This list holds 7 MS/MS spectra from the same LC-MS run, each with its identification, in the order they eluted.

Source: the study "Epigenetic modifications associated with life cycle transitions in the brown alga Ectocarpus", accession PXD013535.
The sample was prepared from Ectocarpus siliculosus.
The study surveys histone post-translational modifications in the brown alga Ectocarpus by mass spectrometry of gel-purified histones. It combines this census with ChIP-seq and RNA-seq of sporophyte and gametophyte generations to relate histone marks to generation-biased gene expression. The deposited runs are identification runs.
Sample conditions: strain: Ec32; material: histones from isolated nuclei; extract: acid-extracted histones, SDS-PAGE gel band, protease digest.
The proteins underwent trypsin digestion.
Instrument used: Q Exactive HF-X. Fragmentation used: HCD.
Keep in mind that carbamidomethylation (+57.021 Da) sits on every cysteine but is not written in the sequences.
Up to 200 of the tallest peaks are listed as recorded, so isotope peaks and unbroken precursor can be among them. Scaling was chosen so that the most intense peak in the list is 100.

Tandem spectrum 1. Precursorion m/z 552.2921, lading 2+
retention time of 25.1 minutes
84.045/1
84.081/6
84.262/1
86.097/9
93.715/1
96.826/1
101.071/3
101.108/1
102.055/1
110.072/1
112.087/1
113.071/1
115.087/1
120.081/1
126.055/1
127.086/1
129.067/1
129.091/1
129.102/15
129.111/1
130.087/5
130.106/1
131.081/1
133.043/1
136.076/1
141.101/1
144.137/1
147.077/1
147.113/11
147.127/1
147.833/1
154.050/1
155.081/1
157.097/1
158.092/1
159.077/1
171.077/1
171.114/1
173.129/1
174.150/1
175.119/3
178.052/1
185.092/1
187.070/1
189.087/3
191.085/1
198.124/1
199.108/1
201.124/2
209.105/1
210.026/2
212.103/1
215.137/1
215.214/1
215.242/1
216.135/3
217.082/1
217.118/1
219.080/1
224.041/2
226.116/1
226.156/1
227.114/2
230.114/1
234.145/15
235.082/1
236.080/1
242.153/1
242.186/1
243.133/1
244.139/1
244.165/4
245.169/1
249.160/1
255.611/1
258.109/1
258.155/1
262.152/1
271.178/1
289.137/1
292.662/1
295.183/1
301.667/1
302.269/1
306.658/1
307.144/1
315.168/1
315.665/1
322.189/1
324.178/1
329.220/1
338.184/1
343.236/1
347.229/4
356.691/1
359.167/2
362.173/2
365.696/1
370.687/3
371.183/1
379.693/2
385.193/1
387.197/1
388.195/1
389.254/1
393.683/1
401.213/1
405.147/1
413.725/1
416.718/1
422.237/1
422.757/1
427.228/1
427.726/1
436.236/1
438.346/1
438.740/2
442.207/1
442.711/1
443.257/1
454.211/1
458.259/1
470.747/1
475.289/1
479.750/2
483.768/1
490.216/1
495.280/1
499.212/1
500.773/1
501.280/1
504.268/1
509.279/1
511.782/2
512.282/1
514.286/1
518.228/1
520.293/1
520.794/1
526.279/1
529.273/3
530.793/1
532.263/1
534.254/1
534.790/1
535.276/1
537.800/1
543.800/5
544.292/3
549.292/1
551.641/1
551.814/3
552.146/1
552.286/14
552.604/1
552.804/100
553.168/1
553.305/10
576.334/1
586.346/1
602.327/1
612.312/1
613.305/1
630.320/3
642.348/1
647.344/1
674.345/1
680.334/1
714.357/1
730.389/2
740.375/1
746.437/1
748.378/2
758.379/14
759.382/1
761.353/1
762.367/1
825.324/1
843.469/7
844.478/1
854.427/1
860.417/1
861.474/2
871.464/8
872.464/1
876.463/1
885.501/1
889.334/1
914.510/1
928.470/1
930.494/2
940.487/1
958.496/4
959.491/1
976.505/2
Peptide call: M(+15.99)AGELKDVPK (prob. 99%)
Mods: oxidation on M1
Matched intensity: 17%
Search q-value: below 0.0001
Taxon: Ectocarpus siliculosus
Identified fragments: 84.045 -> Imm-E-H2O, 84.081 -> Imm-K-NH3, 86.097 -> Imm-L/I, 101.108 -> Imm-K, 102.055 -> Imm-E, 129.102 -> y1-H2O, 130.087 -> y1-NH3, 130.106 -> y1-H2O 13C, 147.113 -> y1, 155.081 -> b2-CH4SO, 191.085 -> a2, 212.103 -> b3-CH4SO, 219.080 -> b2, 226.156 -> y2-H2O, 244.165 -> y2, 245.169 -> y2 13C, 343.236 -> y3, 405.147 -> b4, 443.257 -> y8^2, 458.259 -> y4, 518.228 -> b5, 520.293 -> parent-CH4SO^2, 520.794 -> parent-CH4SO^2 13C, 761.353 -> b7, 860.417 -> b8, 885.501 -> y8
Probably mixed in: SRDGLTQLSK/2 at m/z 552.80, with 234.145 -> y2, 244.139 -> b2, 347.229 -> y3, 359.167 -> b3, 475.289 -> y4, 529.273 -> b5, 576.334 -> y5, 630.320 -> b6, 746.437 -> y7, 758.379 -> b7, 871.464 -> b8, 958.496 -> b9

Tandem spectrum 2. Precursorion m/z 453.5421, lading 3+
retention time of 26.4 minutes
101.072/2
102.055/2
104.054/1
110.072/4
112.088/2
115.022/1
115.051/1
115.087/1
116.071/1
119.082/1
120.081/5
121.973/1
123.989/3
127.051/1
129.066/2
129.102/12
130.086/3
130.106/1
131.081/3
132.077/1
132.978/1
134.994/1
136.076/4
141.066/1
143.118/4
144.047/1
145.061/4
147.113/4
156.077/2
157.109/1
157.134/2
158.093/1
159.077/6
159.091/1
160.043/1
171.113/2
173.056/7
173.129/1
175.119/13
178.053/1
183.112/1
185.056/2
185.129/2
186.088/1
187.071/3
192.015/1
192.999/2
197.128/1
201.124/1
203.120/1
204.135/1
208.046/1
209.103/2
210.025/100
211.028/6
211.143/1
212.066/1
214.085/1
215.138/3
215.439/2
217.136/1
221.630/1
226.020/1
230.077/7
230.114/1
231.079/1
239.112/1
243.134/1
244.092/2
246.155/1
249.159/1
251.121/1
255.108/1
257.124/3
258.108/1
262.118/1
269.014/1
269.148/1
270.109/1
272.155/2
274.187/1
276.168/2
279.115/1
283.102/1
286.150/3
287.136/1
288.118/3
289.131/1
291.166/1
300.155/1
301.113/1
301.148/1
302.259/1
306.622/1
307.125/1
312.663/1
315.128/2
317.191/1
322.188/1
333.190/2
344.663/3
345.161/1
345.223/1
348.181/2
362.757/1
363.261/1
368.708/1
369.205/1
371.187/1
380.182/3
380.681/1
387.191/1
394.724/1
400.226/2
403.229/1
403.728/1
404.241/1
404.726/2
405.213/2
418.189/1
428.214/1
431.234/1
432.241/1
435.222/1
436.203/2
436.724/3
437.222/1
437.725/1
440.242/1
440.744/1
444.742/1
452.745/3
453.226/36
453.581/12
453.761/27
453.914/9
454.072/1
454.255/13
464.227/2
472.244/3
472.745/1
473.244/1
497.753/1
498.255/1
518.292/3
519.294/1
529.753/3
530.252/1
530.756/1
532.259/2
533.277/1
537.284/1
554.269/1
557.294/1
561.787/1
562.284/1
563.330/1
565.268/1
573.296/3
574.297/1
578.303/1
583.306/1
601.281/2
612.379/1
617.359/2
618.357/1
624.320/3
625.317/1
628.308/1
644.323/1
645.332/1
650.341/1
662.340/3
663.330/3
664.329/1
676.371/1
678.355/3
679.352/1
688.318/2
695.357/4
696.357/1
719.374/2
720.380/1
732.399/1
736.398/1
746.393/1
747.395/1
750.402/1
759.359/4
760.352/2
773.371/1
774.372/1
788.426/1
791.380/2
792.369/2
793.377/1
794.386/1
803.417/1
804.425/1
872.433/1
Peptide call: DGGADALASHM(+15.99)AAR (prob. 99%)
Mods: oxidation on M11
Matched intensity: 19%
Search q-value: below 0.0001
Taxon: Ectocarpus siliculosus
Identified fragments: 104.054 -> Imm-M, 110.072 -> Imm-H, 112.088 -> Imm-R-NH3, 145.061 -> a2, 157.109 -> y1-H2O, 158.093 -> y1-NH3, 173.056 -> b2, 175.119 -> y1, 212.066 -> b3-H2O, 230.077 -> b3, 231.079 -> b3 13C, 246.155 -> y2, 269.148 -> y5-CH4SO^2, 283.102 -> b4-H2O, 301.113 -> b4, 301.148 -> y5^2, 312.663 -> y6-CH4SO^2, 317.191 -> y3, 344.663 -> y6^2, 345.161 -> y6^2 13C, 348.181 -> y7-CH4SO^2, 380.182 -> y7^2, 380.681 -> y7^2 13C, 404.726 -> y8-CH4SO^2, 428.214 -> y8-NH3^2, 436.724 -> y8^2, 437.222 -> y8^2 13C, 437.725 -> y8^2 13C2, 440.242 -> y9-CH4SO^2, 440.744 -> y9-CH4SO^2 13C, 464.227 -> y4, 472.244 -> y9^2, 472.745 -> y9^2 13C, 473.244 -> y9^2 13C2, 497.753 -> y10-CH4SO^2, 498.255 -> y10-CH4SO^2 13C, 529.753 -> y10^2, 530.252 -> y10^2 13C, 530.756 -> y10^2 13C2, 533.277 -> y11-CH4SO^2, 565.268 -> y11^2, 601.281 -> y5, 624.320 -> y6-CH4SO, 688.318 -> y6, 695.357 -> y7-CH4SO, 696.357 -> y7-CH4SO 13C, 759.359 -> y7, 872.433 -> y8

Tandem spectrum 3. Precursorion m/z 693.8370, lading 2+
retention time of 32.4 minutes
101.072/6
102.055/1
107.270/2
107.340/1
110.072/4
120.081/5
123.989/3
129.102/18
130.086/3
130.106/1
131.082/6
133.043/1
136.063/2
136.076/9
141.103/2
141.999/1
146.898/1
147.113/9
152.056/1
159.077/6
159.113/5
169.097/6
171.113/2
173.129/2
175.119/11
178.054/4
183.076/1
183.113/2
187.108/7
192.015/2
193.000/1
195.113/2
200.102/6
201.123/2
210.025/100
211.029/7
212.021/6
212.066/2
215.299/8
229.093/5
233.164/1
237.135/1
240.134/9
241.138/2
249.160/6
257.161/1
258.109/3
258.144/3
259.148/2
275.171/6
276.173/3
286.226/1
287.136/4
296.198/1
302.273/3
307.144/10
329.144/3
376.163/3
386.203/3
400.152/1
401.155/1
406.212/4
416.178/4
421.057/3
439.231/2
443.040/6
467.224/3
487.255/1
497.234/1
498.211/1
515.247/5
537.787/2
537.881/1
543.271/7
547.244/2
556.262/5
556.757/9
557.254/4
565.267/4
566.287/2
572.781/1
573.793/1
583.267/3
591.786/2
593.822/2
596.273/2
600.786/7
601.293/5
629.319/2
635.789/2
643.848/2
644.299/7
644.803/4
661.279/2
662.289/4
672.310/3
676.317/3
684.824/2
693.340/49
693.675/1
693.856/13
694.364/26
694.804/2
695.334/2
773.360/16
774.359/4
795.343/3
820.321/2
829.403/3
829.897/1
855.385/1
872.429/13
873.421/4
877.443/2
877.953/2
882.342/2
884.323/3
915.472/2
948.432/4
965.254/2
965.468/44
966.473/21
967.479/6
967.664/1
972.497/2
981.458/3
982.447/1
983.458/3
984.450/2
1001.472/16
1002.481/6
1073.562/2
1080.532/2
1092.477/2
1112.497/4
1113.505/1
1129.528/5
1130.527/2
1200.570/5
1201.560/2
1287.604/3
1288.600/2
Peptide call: VSAQEVTEHVCK (prob. 99%)
Mods: only the fixed ones
Matched intensity: 35%
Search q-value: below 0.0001
Taxon: Ectocarpus siliculosus
Identified fragments: 101.072 -> Imm-Q, 102.055 -> Imm-E, 110.072 -> Imm-H, 129.102 -> y1-H2O, 130.086 -> y1-NH3, 130.106 -> y1-H2O 13C, 133.043 -> Imm-C(cam), 147.113 -> y1, 159.113 -> a2, 169.097 -> b2-H2O, 187.108 -> b2, 240.134 -> b3-H2O, 241.138 -> b3-H2O 13C, 258.144 -> b3, 287.136 -> internal SAQ, 307.144 -> y2, 329.144 -> internal AQE, 386.203 -> b4, 406.212 -> y3, 416.178 -> internal SAQE, 467.224 -> internal VTEH, 497.234 -> b5-H2O, 515.247 -> b5, 543.271 -> y4, 556.262 -> y9-H2O^2, 556.757 -> y9-NH3^2, 557.254 -> y9-NH3^2 13C, 565.267 -> y9^2, 591.786 -> y10-H2O^2, 600.786 -> y10^2, 601.293 -> y10^2 13C, 635.789 -> y11-NH3^2, 644.299 -> y11^2, 644.803 -> y11^2 13C, 672.310 -> y5, 773.360 -> y6, 774.359 -> y6 13C, 872.429 -> y7, 981.458 -> b9, 983.458 -> y8-H2O, 1001.472 -> y8, 1002.481 -> y8 13C, 1080.532 -> b10, 1112.497 -> y9-NH3, 1113.505 -> y9-NH3 13C, 1129.528 -> y9, 1130.527 -> y9 13C, 1200.570 -> y10, 1287.604 -> y11, 1288.600 -> y11 13C

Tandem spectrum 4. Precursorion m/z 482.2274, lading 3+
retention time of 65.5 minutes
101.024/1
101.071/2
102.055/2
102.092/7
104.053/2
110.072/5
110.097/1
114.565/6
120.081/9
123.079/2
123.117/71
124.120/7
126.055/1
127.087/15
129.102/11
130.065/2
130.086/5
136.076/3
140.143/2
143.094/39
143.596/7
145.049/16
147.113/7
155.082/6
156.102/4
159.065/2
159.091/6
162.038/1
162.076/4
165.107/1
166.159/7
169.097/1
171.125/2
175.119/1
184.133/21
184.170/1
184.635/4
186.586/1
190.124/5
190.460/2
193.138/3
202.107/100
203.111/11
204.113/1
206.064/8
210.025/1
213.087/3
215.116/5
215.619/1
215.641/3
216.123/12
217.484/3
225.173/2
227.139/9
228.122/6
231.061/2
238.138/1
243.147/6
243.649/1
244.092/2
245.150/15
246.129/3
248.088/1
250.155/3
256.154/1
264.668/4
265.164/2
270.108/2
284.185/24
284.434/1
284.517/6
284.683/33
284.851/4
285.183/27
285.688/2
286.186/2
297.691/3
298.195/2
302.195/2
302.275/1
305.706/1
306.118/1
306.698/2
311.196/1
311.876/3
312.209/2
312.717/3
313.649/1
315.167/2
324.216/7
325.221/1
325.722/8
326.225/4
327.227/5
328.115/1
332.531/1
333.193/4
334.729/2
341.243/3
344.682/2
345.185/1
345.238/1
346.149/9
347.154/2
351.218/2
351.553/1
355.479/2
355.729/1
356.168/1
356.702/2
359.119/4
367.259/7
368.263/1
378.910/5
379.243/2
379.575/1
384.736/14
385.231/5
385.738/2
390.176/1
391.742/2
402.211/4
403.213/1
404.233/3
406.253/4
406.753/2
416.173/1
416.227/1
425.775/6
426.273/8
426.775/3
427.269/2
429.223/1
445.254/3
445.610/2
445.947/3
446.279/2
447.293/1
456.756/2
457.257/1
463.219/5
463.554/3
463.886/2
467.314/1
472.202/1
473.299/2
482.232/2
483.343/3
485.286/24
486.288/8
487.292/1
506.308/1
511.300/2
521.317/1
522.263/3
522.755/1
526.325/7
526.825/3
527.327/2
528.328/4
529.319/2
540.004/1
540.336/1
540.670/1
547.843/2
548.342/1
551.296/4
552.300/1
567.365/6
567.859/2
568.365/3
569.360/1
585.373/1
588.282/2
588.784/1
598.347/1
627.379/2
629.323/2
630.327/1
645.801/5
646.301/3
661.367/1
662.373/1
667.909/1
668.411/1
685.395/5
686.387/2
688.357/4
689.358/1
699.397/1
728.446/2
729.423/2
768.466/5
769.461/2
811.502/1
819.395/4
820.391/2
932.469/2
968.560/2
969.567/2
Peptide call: GPDDQLMHFAWK (prob. 90%)
Mods: none
Matched intensity: 13%
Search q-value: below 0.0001
Taxon: Ectocarpus siliculosus
Identified fragments: 101.071 -> Imm-Q, 104.053 -> Imm-M, 110.072 -> Imm-H, 120.081 -> Imm-F, 127.087 -> a2, 129.102 -> y1-H2O, 130.086 -> y1-NH3, 147.113 -> y1, 155.082 -> b2, 159.091 -> Imm-W, 270.108 -> b3, 333.193 -> y2, 344.682 -> y5^2, 345.185 -> y5^2 13C, 404.233 -> y3, 463.219 -> y11^3, 463.554 -> y11^3 13C, 463.886 -> y11^3 13C2, 522.263 -> y8-NH3^2, 551.296 -> y4, 552.300 -> y4 13C, 588.282 -> y9^2, 588.784 -> y9^2 13C, 645.801 -> y10^2, 646.301 -> y10^2 13C, 688.357 -> y5, 689.358 -> y5 13C, 819.395 -> y6, 820.391 -> y6 13C

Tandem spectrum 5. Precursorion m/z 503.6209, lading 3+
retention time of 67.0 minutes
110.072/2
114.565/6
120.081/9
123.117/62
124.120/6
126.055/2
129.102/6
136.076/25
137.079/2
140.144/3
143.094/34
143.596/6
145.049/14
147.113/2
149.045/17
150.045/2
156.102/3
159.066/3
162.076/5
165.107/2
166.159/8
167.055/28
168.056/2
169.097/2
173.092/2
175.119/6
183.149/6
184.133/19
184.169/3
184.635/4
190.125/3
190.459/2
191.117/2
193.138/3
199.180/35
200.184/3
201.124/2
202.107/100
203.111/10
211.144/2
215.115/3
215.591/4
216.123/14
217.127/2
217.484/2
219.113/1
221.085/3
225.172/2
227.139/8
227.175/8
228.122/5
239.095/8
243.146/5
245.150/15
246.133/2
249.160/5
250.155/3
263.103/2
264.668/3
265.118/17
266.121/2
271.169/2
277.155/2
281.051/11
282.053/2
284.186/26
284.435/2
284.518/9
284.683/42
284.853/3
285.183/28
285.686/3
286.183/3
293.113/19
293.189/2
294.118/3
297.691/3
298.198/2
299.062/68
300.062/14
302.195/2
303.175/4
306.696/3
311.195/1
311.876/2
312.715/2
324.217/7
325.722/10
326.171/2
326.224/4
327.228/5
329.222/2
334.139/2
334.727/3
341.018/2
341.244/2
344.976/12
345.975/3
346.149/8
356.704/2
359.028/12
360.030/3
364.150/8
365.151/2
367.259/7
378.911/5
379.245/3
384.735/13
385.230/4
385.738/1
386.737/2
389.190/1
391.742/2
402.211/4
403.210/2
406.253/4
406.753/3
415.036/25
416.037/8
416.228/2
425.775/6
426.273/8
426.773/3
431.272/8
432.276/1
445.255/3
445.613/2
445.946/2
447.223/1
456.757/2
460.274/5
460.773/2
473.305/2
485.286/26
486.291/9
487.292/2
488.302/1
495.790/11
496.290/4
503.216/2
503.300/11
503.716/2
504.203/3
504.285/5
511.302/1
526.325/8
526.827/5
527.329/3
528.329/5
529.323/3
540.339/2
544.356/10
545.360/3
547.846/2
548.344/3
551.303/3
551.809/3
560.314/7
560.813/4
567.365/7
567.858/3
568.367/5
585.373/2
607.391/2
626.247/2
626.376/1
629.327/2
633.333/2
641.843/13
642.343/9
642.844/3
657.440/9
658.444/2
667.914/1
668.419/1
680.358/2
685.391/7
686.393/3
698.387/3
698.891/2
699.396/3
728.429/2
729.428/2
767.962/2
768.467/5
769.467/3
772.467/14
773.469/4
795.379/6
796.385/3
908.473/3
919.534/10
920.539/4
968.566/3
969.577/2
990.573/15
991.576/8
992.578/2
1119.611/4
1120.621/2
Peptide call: IIYEAFDIIKQR (prob. 99%)
Mods: none
Matched intensity: 20%
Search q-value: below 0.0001
Taxon: Ectocarpus siliculosus
Identified fragments: 120.081 -> Imm-F, 136.076 -> Imm-Y, 137.079 -> Imm-Y 13C, 175.119 -> y1, 199.180 -> a2, 200.184 -> a2 13C, 227.175 -> b2, 303.175 -> y2, 329.222 -> y5^2, 386.737 -> y6^2, 431.272 -> y3, 432.276 -> y3 13C, 460.274 -> y7^2, 460.773 -> y7^2 13C, 495.790 -> y8^2, 496.290 -> y8^2 13C, 544.356 -> y4, 545.360 -> y4 13C, 551.303 -> y9-H2O^2, 551.809 -> y9-H2O^2 13C, 560.314 -> y9^2, 560.813 -> y9^2 13C, 633.333 -> y10-NH3^2, 641.843 -> y10^2, 642.343 -> y10^2 13C, 642.844 -> y10^2 13C2, 657.440 -> y5, 658.444 -> y5 13C, 698.387 -> y11^2, 698.891 -> y11^2 13C, 699.396 -> y11^2 13C2, 772.467 -> y6, 773.469 -> y6 13C, 919.534 -> y7, 920.539 -> y7 13C, 990.573 -> y8, 991.576 -> y8 13C, 992.578 -> y8 13C2, 1119.611 -> y9, 1120.621 -> y9 13C

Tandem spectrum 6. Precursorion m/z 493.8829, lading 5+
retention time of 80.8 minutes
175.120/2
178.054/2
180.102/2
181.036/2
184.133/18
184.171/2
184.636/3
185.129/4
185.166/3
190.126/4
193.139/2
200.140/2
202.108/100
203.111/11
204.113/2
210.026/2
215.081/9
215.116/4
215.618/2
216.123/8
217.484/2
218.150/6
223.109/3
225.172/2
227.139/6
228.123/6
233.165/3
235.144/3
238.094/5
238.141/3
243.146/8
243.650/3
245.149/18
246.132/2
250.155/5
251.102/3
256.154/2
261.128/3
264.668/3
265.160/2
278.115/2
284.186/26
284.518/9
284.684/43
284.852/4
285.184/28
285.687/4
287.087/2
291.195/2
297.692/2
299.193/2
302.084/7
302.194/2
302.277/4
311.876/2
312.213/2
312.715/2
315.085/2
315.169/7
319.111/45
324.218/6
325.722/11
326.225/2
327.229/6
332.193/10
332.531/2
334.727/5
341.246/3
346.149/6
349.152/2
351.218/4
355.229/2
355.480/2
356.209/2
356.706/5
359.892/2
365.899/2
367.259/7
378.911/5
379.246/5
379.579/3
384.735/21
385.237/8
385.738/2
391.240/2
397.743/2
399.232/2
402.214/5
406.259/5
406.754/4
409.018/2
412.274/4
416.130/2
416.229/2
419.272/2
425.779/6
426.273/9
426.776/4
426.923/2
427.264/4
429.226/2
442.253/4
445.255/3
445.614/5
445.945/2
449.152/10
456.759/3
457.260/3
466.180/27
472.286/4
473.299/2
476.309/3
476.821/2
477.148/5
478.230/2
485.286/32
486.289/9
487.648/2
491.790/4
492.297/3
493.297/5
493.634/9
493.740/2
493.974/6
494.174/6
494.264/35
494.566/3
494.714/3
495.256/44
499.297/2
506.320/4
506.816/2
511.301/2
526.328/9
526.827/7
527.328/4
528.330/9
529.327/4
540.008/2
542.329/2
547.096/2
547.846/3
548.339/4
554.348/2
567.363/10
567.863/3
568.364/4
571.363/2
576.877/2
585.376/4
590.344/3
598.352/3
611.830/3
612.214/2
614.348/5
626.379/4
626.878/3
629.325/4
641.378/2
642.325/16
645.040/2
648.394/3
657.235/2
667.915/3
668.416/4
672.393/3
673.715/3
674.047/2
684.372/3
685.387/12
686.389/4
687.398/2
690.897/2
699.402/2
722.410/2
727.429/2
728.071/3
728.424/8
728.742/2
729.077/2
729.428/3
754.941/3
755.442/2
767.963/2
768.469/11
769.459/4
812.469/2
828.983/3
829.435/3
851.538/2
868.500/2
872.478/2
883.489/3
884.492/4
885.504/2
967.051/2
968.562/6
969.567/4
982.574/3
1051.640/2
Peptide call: LAVYSYLFKEGVLVAKKDFFK (prob. 90%)
Mods: none
Matched intensity: 5%
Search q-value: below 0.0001
Taxon: Ectocarpus siliculosus
Identified fragments: 185.129 -> b2, 442.253 -> y7^2, 491.790 -> y8^2, 548.339 -> y9^2, 590.344 -> y15^3, 626.379 -> y11^2, 626.878 -> y11^2 13C, 673.715 -> y17^3, 674.047 -> y17^3 13C, 684.372 -> y5, 690.897 -> y12^2, 728.071 -> y18^3, 754.941 -> y13^2, 755.442 -> y13^2 13C, 812.469 -> y6, 883.489 -> y7, 982.574 -> y8

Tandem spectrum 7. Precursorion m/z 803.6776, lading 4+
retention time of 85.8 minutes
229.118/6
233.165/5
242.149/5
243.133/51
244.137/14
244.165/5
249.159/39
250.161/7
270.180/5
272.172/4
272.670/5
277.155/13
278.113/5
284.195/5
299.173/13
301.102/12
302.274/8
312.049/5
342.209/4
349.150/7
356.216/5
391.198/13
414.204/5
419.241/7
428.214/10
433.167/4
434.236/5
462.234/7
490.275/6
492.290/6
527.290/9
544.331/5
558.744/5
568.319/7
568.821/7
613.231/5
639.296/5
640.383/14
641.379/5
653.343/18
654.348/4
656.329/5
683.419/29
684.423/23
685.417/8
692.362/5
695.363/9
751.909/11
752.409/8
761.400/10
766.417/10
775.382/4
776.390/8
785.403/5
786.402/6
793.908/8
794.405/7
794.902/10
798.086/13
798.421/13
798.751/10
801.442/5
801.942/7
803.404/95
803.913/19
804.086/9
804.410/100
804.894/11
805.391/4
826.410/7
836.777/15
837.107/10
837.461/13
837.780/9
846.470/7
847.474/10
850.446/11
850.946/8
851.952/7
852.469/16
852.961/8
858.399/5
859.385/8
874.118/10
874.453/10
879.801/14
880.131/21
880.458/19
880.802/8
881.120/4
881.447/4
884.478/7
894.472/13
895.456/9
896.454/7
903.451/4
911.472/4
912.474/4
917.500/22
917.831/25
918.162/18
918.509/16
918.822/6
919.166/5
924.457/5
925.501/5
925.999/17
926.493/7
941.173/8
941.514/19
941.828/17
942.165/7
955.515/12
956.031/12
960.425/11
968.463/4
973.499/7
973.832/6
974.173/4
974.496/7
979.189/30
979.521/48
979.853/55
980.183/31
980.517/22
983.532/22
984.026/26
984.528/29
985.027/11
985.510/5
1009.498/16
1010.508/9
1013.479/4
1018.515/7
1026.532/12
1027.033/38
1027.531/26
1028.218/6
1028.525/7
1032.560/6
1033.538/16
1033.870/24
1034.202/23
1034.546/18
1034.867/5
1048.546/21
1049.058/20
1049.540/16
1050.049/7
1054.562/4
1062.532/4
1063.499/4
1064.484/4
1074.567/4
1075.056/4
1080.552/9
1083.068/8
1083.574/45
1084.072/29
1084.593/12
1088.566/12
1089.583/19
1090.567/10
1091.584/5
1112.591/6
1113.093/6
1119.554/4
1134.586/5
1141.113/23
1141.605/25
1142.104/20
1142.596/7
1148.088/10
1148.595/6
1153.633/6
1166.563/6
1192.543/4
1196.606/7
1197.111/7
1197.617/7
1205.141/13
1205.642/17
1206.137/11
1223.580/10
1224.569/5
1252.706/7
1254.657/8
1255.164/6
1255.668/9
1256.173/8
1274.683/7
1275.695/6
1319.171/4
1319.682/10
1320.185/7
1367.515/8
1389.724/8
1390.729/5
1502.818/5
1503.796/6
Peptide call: IYNALEVQGKEGPIICEVQQLLGDNRVR (prob. 99%)
Mods: only the fixed ones
Matched intensity: 35%
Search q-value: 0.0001
Taxon: Ectocarpus siliculosus
Identified fragments: 249.159 -> a2, 250.161 -> a2 13C, 272.670 -> y4^2, 277.155 -> b2, 284.195 -> internal LLG, 299.173 -> internal NAL, 349.150 -> internal YNA, 391.198 -> b3, 428.214 -> internal NALE, 462.234 -> b4, 527.290 -> y9-NH3^2, 544.331 -> y4, 785.403 -> y13-NH3^2, 786.402 -> b7-NH3, 793.908 -> y13^2, 794.405 -> y13^2 13C, 794.902 -> y13^2 13C2, 836.777 -> y22^3, 837.107 -> y22^3 13C, 850.446 -> y14^2, 850.946 -> y14^2 13C, 879.801 -> y23^3, 880.131 -> y23^3 13C, 880.458 -> y23^3 13C2, 917.500 -> y24^3, 917.831 -> y24^3 13C, 918.162 -> y24^3 13C2, 941.173 -> y25^3, 941.514 -> y25^3 13C, 955.515 -> y16^2, 979.189 -> y26^3, 979.521 -> y26^3 13C, 979.853 -> y26^3 13C2, 980.183 -> y26^3 13C3, 1033.538 -> y27^3, 1033.870 -> y27^3 13C, 1034.202 -> y27^3 13C2, 1034.546 -> y27^3 13C3, 1048.546 -> y18^2, 1062.532 -> b19-H2O^2, 1112.591 -> y19^2, 1113.093 -> y19^2 13C, 1141.113 -> y20^2, 1141.605 -> y20^2 13C, 1142.104 -> y20^2 13C2, 1142.596 -> y20^2 13C3, 1196.606 -> y21-NH3^2, 1197.111 -> y21-NH3^2 13C, 1197.617 -> y21-NH3^2 13C2, 1205.141 -> y21^2, 1205.642 -> y21^2 13C, 1206.137 -> y21^2 13C2, 1254.657 -> y22^2, 1255.164 -> y22^2 13C, 1255.668 -> y22^2 13C2, 1256.173 -> y22^2 13C3, 1319.171 -> y23^2, 1319.682 -> y23^2 13C, 1320.185 -> y23^2 13C2